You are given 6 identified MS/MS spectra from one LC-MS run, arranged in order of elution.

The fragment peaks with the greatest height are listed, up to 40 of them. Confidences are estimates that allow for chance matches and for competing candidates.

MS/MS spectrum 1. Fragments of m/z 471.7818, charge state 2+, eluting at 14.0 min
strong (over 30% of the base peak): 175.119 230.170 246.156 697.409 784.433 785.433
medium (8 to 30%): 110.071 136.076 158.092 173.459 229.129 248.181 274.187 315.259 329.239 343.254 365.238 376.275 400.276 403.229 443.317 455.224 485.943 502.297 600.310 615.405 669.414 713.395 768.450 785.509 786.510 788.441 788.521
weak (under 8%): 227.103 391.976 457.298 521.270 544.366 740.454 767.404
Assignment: (+229.16)-LGAPEAR
Est. probability: 85%
Other contenders: another sequence or form, probability 15%
Assignments:
| m/z | ion |
|---|---|
| 158.092 | y1-NH3 |
| 175.119 | y1 |
| 227.103 | int PE |
| 229.129 | y2-NH3 |
| 230.170 | whole tag |
| 246.156 | y2 |
| 315.259 | a1 |
| 343.254 | b1 |
| 400.276 | b2 |
| 443.317 | a3 |
| 455.224 | y4-NH3 |
| 600.310 | y6 |
| 669.414 | a5 |
| 697.409 | b5 |
| 740.454 | a6 |
| 768.450 | b6 |

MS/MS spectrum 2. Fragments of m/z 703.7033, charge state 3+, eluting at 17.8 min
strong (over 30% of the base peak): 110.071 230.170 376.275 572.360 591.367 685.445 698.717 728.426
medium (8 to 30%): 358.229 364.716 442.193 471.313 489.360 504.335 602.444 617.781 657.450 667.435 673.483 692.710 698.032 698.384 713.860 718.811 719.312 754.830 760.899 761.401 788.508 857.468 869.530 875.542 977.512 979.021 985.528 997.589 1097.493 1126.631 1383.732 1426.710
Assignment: (+229.16)-IHEDEEDHSDAILK(+229.16)
Est. probability: 99%
Assignments:
| m/z | ion |
|---|---|
| 110.071 | immonium H |
| 230.170 | whole tag |
| 376.275 | y1 |
| 489.360 | y2 |
| 602.444 | y3 |
| 617.781 | b8++ |
| 673.483 | y4 |
| 698.032 | precursor-NH3+++ |
| 718.811 | b10++ |
| 719.312 | b10++ isotope |
| 788.508 | y5 |
| 875.542 | y6 |
| 1097.493 | b7 |

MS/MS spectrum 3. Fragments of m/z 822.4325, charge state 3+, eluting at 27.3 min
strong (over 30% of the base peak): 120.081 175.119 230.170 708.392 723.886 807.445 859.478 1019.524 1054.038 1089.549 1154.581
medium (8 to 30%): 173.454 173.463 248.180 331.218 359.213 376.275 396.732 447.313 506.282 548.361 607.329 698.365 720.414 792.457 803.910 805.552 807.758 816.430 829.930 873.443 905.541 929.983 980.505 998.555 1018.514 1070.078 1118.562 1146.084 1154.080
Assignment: (+229.16)-EFTISPDC(+57.02)GTIRPQGFAAIR
Est. probability: 99%
Assignments:
| m/z | ion |
|---|---|
| 120.081 | immonium F |
| 175.119 | y1 |
| 230.170 | whole tag |
| 331.218 | a1 |
| 359.213 | b1 |
| 506.282 | b2 |
| 607.329 | b3 |
| 720.414 | b4 |
| 723.886 | y13++ |
| 803.910 | b12++ |
| 807.445 | b5 |
| 816.430 | precursor-H2O+++ |
| 829.930 | y15++ |
| 859.478 | y8 |
| 873.443 | y16++ |
| 929.983 | y17++ |
| 980.505 | y18++ |
| 998.555 | y9-NH3 |
| 1018.514 | b16++ |
| 1019.524 | b7 |
| 1054.038 | b17++ |
| 1089.549 | b18++ |
| 1146.084 | b19++ |

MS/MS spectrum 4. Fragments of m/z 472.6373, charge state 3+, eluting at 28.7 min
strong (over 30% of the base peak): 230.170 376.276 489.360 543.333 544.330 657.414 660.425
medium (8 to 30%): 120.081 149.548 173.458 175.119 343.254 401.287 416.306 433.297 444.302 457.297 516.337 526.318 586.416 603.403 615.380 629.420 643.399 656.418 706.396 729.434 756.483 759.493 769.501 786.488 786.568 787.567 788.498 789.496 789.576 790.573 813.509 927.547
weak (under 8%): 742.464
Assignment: (+229.16)-LNSLVGNLK(+229.16)
Est. probability: 99%
Assignments:
| m/z | ion |
|---|---|
| 230.170 | whole tag |
| 343.254 | b1 |
| 376.276 | y1 |
| 457.297 | b2 |
| 489.360 | y2 |
| 516.337 | a3 |
| 526.318 | b3-H2O |
| 544.330 | b3 |
| 603.403 | y3 |
| 629.420 | a4 |
| 643.399 | y4-NH3 |
| 657.414 | b4 |
| 660.425 | y4 |
| 742.464 | y5-NH3 |
| 756.483 | b5 |
| 759.493 | y5 |
| 813.509 | b6 |
| 927.547 | b7 |

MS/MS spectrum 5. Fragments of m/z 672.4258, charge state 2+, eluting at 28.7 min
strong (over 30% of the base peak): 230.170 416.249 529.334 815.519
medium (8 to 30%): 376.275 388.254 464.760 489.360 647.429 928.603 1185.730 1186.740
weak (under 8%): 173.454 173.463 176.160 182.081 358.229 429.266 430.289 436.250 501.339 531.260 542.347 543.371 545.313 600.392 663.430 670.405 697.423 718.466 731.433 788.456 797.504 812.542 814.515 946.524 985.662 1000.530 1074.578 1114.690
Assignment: (+229.16)-WLPAGTLK(+229.16)
Est. probability: 99%
Assignments:
| m/z | ion |
|---|---|
| 230.170 | whole tag |
| 376.275 | y1 |
| 388.254 | a1 |
| 416.249 | b1 |
| 489.360 | y2 |
| 501.339 | a2 |
| 529.334 | b2 |
| 647.429 | y4 |
| 697.423 | b4 |
| 718.466 | y5 |
| 797.504 | y6-H2O |
| 815.519 | y6 |
| 928.603 | y7 |

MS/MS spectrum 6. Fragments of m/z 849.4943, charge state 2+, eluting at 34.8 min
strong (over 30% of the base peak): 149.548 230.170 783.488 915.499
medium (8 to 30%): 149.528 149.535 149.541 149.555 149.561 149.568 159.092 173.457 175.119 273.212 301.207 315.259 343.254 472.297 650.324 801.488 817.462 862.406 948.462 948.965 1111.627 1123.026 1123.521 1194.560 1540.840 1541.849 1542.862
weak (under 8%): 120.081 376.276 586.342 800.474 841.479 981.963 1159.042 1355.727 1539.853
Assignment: (+229.16)-LENITDPVWLLR
Est. probability: 99%
Assignments:
| m/z | ion |
|---|---|
| 159.092 | immonium W |
| 175.119 | y1 |
| 230.170 | whole tag |
| 315.259 | a1 |
| 343.254 | b1 |
| 472.297 | b2 |
| 586.342 | b3 |
| 783.488 | y6 |
| 800.474 | b5 |
| 915.499 | b6 |
| 1111.627 | b8 |
| 1355.727 | y11 |

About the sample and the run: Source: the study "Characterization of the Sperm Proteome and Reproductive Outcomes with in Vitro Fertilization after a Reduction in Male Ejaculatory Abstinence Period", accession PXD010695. Sample species: Homo sapiens. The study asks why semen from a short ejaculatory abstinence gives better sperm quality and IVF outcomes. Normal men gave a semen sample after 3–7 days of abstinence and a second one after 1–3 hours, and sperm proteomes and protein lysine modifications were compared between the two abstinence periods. Sample conditions: material: sperm from semen; clinical group: normal. Proteolytic enzyme: trypsin. Spectra were recorded on Orbitrap Fusion using HCD fragmentation.